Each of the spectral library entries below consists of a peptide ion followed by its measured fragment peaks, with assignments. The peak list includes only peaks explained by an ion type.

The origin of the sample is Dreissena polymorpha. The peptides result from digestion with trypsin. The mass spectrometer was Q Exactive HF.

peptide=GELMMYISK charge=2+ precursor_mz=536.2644
84.045:12.2 Imm-E-H2O
84.081:35.4 Imm-K-NH3
86.097:100.0 Imm-L/I
102.055:16.8 Imm-E
104.053:10.3 Imm-M
129.102:40.7 y1-H2O
130.086:7.0 y1-NH3
136.076:18.9 Imm-Y
147.113:14.0 y1
159.076:31.9 a2
187.071:35.1 b2
216.134:6.2 y2-H2O
234.145:24.7 y2
300.155:8.1 b3
347.229:12.5 y3
376.172:5.9 LMM internal
408.194:4.5 MYI internal
426.151:12.2 MMY internal
510.290:7.6 y4
641.335:13.8 y5
772.371:11.5 y6
885.457:4.5 y7
Est. probability: 99%

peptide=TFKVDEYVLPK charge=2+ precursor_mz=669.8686
101.108:3.5 Imm-K
120.081:12.9 Imm-F
129.102:100.0 y1-H2O
130.086:6.8 y1-NH3
136.076:9.3 Imm-Y
147.113:20.2 y1
183.149:6.0 LP-CO internal
211.144:2.6 LP internal
221.128:46.6 a2
226.155:19.0 y2-H2O
244.165:80.1 y2
245.077:1.5 DE internal
249.123:5.3 b2
276.172:5.6 FK internal
343.200:1.5 KVD internal
344.147:4.1 VDE internal
357.250:12.2 y3
377.219:3.1 b3
392.182:1.6 EYV internal
408.141:9.5 DEY internal
456.317:1.5 y4
458.281:2.5 b4-H2O
476.285:10.9 b4
507.208:20.2 VDEY internal
545.810:12.3 y9^2
591.315:1.5 b5
619.379:2.9 y5
720.365:3.6 b6
748.414:5.3 y6
863.453:16.1 y7
883.419:6.9 b7
962.520:16.8 y8
982.496:4.2 b8
1090.617:10.3 y9
Est. probability: 99%

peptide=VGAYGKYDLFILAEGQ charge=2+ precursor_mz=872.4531
120.081:54.1 Imm-F
129.066:4.3 y1-H2O
129.102:17.3 a2
130.050:59.8 y1-NH3
136.076:28.5 Imm-Y
147.076:90.4 y1
157.097:14.3 b2
157.133:14.8 LA-CO internal
173.091:5.5 AE-CO internal
185.128:34.4 LA internal
186.087:13.8 y2-H2O
187.071:51.9 y2-NH3
199.179:5.4 IL-CO internal
201.087:24.3 AE internal
204.098:99.5 y2
227.174:9.8 IL internal
228.134:15.8 b3
233.164:11.4 LF-CO internal
258.109:9.2 AEG internal
261.159:15.7 LF internal
314.171:11.3 LAE internal
315.130:33.5 y3-H2O
333.139:18.7 y3
374.244:5.4 LFI internal
376.186:5.6 DLF internal
386.167:4.9 y4-H2O
392.182:4.3 YDL internal
404.178:21.3 y4
464.214:4.5 GKYD internal
489.269:4.5 DLFI internal
517.261:14.3 y5
557.781:14.1 b10^2
576.311:17.7 b6
739.376:14.1 b7
854.411:18.8 b8
967.487:50.1 b9
1096.551:5.2 b10-H2O
1114.557:100.0 b10
1227.643:53.9 b11
1340.724:5.7 b12
Est. probability: 99%

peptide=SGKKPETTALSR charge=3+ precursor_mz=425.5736
117.066:18.5 a2
158.093:14.7 y1-NH3
175.119:69.8 y1
245.125:15.0 y2-NH3
262.151:45.1 y2
375.234:88.4 y3
446.273:100.0 y4
547.319:56.5 y5
648.369:35.7 y6
874.461:41.5 y8
Est. probability: 99%